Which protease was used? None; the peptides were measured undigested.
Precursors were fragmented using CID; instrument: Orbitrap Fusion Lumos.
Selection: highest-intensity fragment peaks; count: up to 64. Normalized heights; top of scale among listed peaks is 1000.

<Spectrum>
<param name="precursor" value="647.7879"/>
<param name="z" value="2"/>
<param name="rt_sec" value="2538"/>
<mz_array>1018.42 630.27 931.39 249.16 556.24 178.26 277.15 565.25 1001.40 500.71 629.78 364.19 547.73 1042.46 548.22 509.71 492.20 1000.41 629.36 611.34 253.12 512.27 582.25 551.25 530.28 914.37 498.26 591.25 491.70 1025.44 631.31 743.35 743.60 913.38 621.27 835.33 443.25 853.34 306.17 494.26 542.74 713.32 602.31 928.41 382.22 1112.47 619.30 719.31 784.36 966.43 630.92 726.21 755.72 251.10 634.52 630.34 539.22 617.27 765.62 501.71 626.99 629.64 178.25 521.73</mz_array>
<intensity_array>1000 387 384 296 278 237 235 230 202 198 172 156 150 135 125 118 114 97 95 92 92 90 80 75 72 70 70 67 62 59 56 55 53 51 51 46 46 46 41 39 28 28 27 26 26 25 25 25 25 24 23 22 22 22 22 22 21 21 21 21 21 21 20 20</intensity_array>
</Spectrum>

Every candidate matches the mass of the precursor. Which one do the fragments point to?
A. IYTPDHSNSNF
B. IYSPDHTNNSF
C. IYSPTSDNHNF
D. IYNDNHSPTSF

Answer: B

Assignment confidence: 0.99
Ion assignments: 253.12: y2 +SF; 582.25: y5 +TNN; 719.31: y6 +H; 931.39: y8 +PD; 1018.42: y9 +S; 509.71: y9(2+); 591.25: y10(2+) +Y; 277.15: b2 +IY; 364.19: b3 +S; 713.32: b6 +PDH; 928.41: b8 +TN; 1042.46: b9 +N; 521.73: b9(2+); 565.25: b10(2+) +S; 913.38: y8-H2O; 914.37: y8-NH3; 1000.41: y9-H2O; 1001.40: y9-NH3; 500.71: y9-H2O(2+); 1025.44: b9-NH3; 1112.47: b10-NH3; 556.24: b10-H2O(2+); 249.16: a2; 251.10: internal YS